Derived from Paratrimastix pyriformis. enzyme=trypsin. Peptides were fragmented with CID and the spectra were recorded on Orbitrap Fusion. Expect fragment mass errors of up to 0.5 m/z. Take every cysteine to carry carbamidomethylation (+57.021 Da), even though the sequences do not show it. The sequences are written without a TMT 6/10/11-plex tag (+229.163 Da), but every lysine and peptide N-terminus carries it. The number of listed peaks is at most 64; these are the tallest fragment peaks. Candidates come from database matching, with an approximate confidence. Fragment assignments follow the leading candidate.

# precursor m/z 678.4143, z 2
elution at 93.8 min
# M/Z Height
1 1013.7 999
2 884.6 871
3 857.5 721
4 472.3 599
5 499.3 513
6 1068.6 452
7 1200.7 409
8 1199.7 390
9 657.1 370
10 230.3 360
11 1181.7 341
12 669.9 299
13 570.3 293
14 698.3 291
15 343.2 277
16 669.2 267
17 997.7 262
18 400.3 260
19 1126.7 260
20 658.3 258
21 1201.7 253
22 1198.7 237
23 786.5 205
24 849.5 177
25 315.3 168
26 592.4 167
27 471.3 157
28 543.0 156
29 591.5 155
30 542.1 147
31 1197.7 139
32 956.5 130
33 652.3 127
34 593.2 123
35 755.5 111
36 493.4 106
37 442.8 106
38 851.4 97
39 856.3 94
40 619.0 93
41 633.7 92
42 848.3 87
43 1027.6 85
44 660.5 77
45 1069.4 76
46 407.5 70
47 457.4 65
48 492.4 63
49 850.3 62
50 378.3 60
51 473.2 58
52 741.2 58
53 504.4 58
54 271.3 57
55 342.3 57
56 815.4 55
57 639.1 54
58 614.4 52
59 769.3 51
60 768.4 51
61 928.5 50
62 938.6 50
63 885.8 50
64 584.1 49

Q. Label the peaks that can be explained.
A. y2-NH3+ = 271.3, a1+ = 315.3, y3-NH3+ = 342.3, b1+ = 343.2, b2+ = 400.3, a3+ = 471.3, y4+ = 472.3, y4+ iso1 = 473.2, b3+ = 499.3, b4+ = 570.3, parent-H2O++ = 669.2, b5+ = 698.3, b6+ = 755.5, y7-H2O+ = 768.4, y7-NH3+ = 769.3, y7+ = 786.5, y8+ = 857.5, b7+ = 884.6, y9-H2O+ = 938.6, y9+ = 956.5, b8+ = 997.7, y10+ = 1013.7, b9+ = 1068.6, b10+ = 1181.7

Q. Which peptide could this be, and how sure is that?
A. LGVAQGELAIR
ID confidence: almost certain
Runners-up: none